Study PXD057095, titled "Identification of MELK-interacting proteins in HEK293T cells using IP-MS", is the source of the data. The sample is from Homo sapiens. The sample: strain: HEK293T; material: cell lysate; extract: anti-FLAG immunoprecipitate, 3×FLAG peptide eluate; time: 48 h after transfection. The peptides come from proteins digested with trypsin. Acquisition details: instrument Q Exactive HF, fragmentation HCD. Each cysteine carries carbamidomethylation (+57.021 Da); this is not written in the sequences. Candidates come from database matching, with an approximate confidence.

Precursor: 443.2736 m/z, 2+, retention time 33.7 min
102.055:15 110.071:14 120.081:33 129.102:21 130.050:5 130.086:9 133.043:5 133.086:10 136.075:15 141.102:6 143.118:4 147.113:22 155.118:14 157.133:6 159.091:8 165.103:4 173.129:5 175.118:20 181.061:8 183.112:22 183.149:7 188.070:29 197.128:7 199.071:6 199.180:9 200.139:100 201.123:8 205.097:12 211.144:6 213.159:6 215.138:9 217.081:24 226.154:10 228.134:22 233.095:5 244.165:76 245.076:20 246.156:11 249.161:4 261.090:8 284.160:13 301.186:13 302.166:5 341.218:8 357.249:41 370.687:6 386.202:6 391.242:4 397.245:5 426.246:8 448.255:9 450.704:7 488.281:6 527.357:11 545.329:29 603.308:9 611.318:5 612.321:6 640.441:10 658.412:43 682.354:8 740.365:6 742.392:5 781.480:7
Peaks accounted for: {"129.10": "y1-H2O", "130.09": "y1-NH3", "147.11": "y1", "200.14": "a2", "226.15": "y2-H2O", "228.13": "b2", "244.17": "y2", "341.22": "b3", "357.25": "y3", "545.33": "y5", "658.41": "y6"}
Proposed peptide: NLLSTLPK, 0.98
PTMs: none
Molecular formula: C40H72N10O12
Theoretical neutral mass: 884.5331 Da
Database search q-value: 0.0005
Precursor neutral mass: 884.533 Da